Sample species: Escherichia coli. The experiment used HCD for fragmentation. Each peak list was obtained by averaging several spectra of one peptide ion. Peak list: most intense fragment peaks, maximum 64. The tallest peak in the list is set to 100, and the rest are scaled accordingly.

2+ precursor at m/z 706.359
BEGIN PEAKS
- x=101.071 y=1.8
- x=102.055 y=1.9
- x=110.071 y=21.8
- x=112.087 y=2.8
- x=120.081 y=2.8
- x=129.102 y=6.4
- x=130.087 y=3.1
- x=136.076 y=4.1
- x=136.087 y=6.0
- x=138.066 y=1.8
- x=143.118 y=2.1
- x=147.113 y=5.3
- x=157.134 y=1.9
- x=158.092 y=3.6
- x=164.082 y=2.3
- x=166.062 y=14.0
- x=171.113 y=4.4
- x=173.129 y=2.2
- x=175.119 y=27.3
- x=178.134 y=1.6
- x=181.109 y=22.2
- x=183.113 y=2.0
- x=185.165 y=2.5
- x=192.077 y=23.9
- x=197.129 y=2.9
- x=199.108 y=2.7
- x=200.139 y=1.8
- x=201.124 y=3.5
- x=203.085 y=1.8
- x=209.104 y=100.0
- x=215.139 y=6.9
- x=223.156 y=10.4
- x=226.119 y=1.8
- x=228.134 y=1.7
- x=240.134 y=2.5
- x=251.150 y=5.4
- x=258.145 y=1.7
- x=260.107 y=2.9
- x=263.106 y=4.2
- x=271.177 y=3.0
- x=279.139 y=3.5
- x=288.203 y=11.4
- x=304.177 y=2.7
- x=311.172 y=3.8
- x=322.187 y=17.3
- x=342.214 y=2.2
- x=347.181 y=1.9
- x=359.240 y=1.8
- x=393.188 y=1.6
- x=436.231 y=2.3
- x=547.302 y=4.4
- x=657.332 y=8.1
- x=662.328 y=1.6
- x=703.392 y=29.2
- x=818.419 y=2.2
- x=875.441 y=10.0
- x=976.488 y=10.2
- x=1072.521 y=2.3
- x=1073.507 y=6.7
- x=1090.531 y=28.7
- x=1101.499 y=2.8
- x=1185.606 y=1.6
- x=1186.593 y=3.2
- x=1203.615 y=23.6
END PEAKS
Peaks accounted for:
y1 175.119
y2 288.203
y3 359.240
y5 547.302
y7 703.392
y8 818.419
y9 875.441
y10 976.488
y11 1090.531
y12 1203.615
b2 209.104
b3 322.187
b4 436.231
y1-17 158.092
y2-17 271.177
y3-17 342.214
y11-18 1072.521
y11-17 1073.507
y12-18 1185.606
y12-17 1186.593
y13-17(2+) 662.328
b3-18 304.177
a2 181.109
internal IN-28 200.139
internal MA 203.085
internal HI-28 223.156
internal IN 228.134
internal HI 251.150
internal GMA 260.107
immonium H 110.071
immonium R-17 112.087
Putative IDs:
1. AHINTGDGVGMAIR - secure, 99%
Molecular formula: C58H98N20O19S | Theoretical neutral mass: 1410.7038 Da | Explained intensity: 73% | Backbone bonds with an ion: 10 of 13 | Source protein: Succinate dehydrogenase flavoprotein subunit (sdhA, P0AC41) | Location: 215-228 | Protein's organism: Escherichia coli | Stretches of unproven order: A1-H2, G8-V9, G10-M11